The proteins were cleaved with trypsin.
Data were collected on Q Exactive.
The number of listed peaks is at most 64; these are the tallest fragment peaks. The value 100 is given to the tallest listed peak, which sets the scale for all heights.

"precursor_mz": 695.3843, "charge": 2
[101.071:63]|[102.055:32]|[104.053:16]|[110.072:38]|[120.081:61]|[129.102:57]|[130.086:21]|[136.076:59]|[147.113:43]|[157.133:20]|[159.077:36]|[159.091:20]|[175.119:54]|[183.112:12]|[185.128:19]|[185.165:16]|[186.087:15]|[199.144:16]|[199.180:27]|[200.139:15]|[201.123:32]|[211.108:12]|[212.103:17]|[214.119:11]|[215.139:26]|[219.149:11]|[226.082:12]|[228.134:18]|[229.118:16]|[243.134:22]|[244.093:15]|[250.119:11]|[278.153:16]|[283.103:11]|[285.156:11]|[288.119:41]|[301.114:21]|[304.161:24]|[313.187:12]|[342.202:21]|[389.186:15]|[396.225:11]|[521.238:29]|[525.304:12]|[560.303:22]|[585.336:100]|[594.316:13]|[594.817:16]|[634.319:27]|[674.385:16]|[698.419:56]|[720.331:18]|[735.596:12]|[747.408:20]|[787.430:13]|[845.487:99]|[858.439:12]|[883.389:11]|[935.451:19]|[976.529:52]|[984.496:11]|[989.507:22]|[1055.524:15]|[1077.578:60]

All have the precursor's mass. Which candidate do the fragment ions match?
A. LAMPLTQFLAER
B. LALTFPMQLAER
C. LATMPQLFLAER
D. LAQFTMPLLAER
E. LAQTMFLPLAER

LAQTMFLPLAER, candidate E.

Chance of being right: 0.99
Fragment ions: 101.071 Imm-Q, 102.055 Imm-E, 104.053 Imm-M, 120.081 Imm-F, 157.133 a2+, 175.119 y1+, 185.128 b2+, 304.161 y2+, 313.187 b3+, 396.225 b4-H2O+, 585.336 y5+, 594.316 y10-H2O++, 594.817 y10-H2O++ 13C, 698.419 y6+, 845.487 y7+, 976.529 y8+, 1077.578 y9+